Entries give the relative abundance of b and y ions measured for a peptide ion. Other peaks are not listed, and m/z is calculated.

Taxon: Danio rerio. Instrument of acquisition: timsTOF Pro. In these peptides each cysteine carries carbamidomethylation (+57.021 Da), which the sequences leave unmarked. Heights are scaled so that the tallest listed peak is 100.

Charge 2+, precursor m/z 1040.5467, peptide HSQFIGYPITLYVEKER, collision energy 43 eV
[
mz=225.098 int=56 (b2)
mz=353.157 int=75 (b3)
mz=432.257 int=49 (y3)
mz=500.225 int=100 (b4)
mz=561.299 int=23 (y4)
mz=613.309 int=47 (b5)
mz=660.367 int=48 (y5)
mz=670.331 int=41 (b6)
mz=823.431 int=41 (y6)
mz=833.394 int=11 (b7)
mz=1037.563 int=40 (y8)
mz=1043.531 int=29 (b9)
mz=1150.647 int=78 (y9)
mz=1247.699 int=38 (y10)
mz=1580.868 int=22 (y13)
]

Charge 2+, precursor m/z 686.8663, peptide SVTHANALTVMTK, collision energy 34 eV
[
mz=187.108 int=30 (b2)
mz=248.160 int=34 (y2)
mz=288.155 int=40 (b3)
mz=379.201 int=100 (y3)
mz=425.214 int=55 (b4)
mz=478.269 int=28 (y4)
mz=496.251 int=49 (b5)
mz=579.317 int=55 (y5)
mz=610.294 int=30 (b6)
mz=681.331 int=35 (b7)
mz=692.401 int=17 (y6)
mz=763.438 int=27 (y7)
mz=794.416 int=38 (b8)
mz=877.481 int=20 (y8)
mz=895.463 int=54 (b9)
mz=948.518 int=35 (y9)
mz=994.532 int=30 (b10)
mz=1085.577 int=11 (y10)
mz=1125.572 int=7 (b11)
mz=1226.620 int=7 (b12)
]

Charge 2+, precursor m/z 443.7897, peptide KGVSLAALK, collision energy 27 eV
[
mz=260.197 int=21 (y2)
mz=285.192 int=22 (b3)
mz=331.234 int=18 (y3)
mz=372.224 int=21 (b4)
mz=402.271 int=30 (y4)
mz=485.308 int=55 (b5)
mz=515.355 int=25 (y5)
mz=556.345 int=54 (b6)
mz=602.387 int=51 (y6)
mz=627.382 int=75 (b7)
mz=701.456 int=45 (y7)
mz=740.466 int=15 (b8)
mz=758.477 int=100 (y8)
]

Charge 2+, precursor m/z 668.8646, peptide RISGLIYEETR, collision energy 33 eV
[
mz=276.167 int=78 (y2)
mz=357.224 int=47 (b3)
mz=405.209 int=84 (y3)
mz=527.330 int=17 (b5)
mz=640.414 int=28 (b6)
mz=697.315 int=41 (y5)
mz=803.477 int=22 (b7)
mz=810.399 int=100 (y6)
mz=932.520 int=62 (b8)
mz=1067.537 int=36 (y9)
mz=1180.621 int=38 (y10)
]

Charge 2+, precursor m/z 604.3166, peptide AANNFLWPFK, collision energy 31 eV
[
mz=257.124 int=21 (b3)
mz=391.234 int=100 (y3)
mz=577.313 int=46 (y4)
mz=690.397 int=27 (y5)
mz=837.466 int=36 (y6)
mz=1061.520 int=40 (b9)
]

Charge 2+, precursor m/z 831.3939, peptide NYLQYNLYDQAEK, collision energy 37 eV
[
mz=276.155 int=56 (y2)
mz=278.114 int=48 (b2)
mz=347.193 int=50 (y3)
mz=391.198 int=58 (b3)
mz=475.251 int=69 (y4)
mz=519.256 int=44 (b4)
mz=590.278 int=36 (y5)
mz=682.320 int=77 (b5)
mz=753.341 int=100 (y6)
mz=796.362 int=19 (b6)
mz=866.425 int=58 (y7)
mz=909.446 int=41 (b7)
mz=980.468 int=73 (y8)
mz=1143.532 int=69 (y9)
mz=1271.590 int=94 (y10)
mz=1315.595 int=14 (b10)
mz=1384.674 int=14 (y11)
mz=1386.632 int=38 (b11)
]

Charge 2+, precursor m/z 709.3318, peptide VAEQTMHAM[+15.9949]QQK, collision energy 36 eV
[
mz=403.230 int=24 (y3)
mz=428.214 int=27 (b4)
mz=529.262 int=47 (b5)
mz=550.265 int=84 (y4)
mz=621.302 int=64 (y5)
mz=660.302 int=100 (b6)
mz=758.361 int=84 (y6)
mz=797.361 int=53 (b7)
mz=868.398 int=20 (b8)
mz=889.402 int=20 (y7)
mz=990.450 int=73 (y8)
mz=1247.551 int=24 (y10)
]

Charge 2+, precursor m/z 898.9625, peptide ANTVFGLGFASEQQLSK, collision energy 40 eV
[
mz=234.145 int=29 (y2)
mz=287.135 int=73 (b3)
mz=347.229 int=22 (y3)
mz=386.203 int=34 (b4)
mz=475.287 int=37 (y4)
mz=533.272 int=12 (b5)
mz=590.293 int=29 (b6)
mz=603.346 int=5 (y5)
mz=703.377 int=6 (b7)
mz=732.389 int=19 (y6)
mz=760.399 int=100 (b8)
mz=819.421 int=28 (y7)
mz=890.458 int=5 (y8)
mz=907.467 int=18 (b9)
mz=978.504 int=14 (b10)
mz=1037.526 int=13 (y9)
mz=1094.548 int=14 (y10)
mz=1207.632 int=12 (y11)
mz=1264.653 int=24 (y12)
]